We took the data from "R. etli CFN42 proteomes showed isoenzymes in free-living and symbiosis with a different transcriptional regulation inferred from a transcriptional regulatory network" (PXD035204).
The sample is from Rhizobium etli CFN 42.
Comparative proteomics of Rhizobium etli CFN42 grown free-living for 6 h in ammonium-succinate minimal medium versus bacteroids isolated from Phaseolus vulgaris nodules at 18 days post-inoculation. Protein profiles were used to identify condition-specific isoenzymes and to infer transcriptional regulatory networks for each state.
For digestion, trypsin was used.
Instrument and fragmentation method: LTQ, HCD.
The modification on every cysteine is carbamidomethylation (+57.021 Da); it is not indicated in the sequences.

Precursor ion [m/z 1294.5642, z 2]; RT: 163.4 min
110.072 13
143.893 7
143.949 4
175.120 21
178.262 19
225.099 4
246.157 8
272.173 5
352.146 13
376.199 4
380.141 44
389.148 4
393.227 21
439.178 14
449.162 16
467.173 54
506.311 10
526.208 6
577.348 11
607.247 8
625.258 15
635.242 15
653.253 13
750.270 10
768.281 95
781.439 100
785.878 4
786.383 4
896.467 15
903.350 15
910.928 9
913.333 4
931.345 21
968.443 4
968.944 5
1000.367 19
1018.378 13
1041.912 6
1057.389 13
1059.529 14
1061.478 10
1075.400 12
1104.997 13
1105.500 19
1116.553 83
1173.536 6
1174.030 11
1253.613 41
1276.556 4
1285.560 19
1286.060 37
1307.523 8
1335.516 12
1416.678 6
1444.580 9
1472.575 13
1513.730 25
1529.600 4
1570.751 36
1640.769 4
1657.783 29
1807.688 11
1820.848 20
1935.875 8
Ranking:
#1 (pyro)-QMHSWDYSGPYHGYDGFAIFAR 99%
Molecular formula: C121H154N30O33S | Explained intensity: 96% | Bonds covered: 19 of 21 | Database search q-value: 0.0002 | Measured neutral mass: 2587.114 Da | Residues whose order the peaks leave open: Q1-M2, G16-F17
Ion assignments: {"110.07": "H immonium", "175.12": "y(1)+", "225.10": "internal HS", "246.16": "y(2)+", "352.15": "a(3)+", "376.20": "y(3)-NH3+", "380.14": "b(3)+", "389.15": "internal SWD", "393.23": "y(3)+", "439.18": "a(4)+", "449.16": "b(4)-H2O+", "467.17": "b(4)+", "506.31": "y(4)+", "526.21": "internal HSWD", "577.35": "y(5)+", "625.26": "a(5)+", "635.24": "b(5)-H2O+", "653.25": "b(5)+", "750.27": "b(6)-H2O+", "768.28": "b(6)+", "781.44": "y(7)+", "785.88": "y(14)++", "786.38": "y(14)++ M+1", "896.47": "y(8)+", "903.35": "a(7)+", "910.93": "y(16)++", "913.33": "b(7)-H2O+", "931.35": "b(7)+", "968.44": "y(17)++", "968.94": "y(17)++ M+1", "1000.37": "b(8)-H2O+", "1018.38": "b(8)+", "1041.91": "b(18)++", "1057.39": "b(9)-H2O+", "1059.53": "y(9)+", "1061.48": "y(18)++", "1075.40": "b(9)+", "1105.00": "y(19)++", "1105.50": "y(19)++ M+1", "1116.55": "y(10)+", "1173.54": "y(20)++", "1174.03": "y(20)++ M+1", "1253.61": "y(11)+", "1285.56": "prec-H2O++", "1286.06": "prec-NH3++", "1307.52": "a(11)+", "1335.52": "b(11)+", "1416.68": "y(12)+", "1444.58": "a(12)+", "1472.58": "b(12)+", "1513.73": "y(13)+", "1529.60": "b(13)+", "1570.75": "y(14)+", "1640.77": "y(15)-NH3+", "1657.78": "y(15)+", "1807.69": "b(15)+", "1820.85": "y(16)+", "1935.88": "y(17)+"}